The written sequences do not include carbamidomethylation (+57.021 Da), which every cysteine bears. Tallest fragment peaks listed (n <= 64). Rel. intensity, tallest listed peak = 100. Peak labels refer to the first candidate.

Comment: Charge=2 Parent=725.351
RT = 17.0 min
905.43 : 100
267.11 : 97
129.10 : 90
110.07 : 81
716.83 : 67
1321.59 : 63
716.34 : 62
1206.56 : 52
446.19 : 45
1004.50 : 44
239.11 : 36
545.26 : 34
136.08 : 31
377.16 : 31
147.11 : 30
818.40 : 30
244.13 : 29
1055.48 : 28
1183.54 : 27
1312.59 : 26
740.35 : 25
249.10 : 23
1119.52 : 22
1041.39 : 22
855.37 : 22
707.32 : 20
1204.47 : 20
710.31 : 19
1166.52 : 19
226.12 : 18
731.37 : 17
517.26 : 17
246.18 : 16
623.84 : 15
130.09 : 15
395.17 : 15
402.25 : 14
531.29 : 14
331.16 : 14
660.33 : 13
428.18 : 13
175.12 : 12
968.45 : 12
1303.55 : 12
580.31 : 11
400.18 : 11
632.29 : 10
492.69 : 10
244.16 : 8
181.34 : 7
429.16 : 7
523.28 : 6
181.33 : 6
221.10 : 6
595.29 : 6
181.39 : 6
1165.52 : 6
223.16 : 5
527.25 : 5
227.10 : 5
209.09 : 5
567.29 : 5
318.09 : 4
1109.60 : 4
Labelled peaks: y1+ +R 175.12 | y3+ +NL 402.25 | y4+ +E 531.29 | y5+ +E 660.33 | y6+ +A 731.37 | y7+ +S 818.40 | y8+ +S 905.43 | y9+ +V 1004.50 | y10+ +D 1119.52 | y11+ +S 1206.56 | y12+ +D 1321.59 | b2+ +KD 244.13 | b3+ +S 331.16 | b4+ +D 446.19 | b5+ +V 545.26 | b6+ +S 632.29 | b2-H2O+ 226.12 | b2-NH3+ 227.10 | b4-H2O+ 428.18 | b4-NH3+ 429.16 | b5-H2O+ 527.25 | a5+ 517.26 | precursor-H2O++ 716.34 | precursor-NH3++ 716.83 | int(DSD) 318.09
Peptide candidates:
#1 KDSDVSSAEENLR (0.90)
Molecular formula: C57H96N18O26
Share of listed intensity explained: 46%
Backbone bonds with an ion: 11 of 12
Species: Psylliodes chrysocephalus
Order not fixed by the main ion series: N11-L12

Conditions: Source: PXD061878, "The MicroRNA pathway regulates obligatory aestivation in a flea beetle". The biological source of the sample is Psylliodes chrysocephalus. Experimental condition: material: whole body, adult females (pool of 4). The peptides come from proteins digested with trypsin. Precursors were fragmented using HCD; instrument: Q Exactive.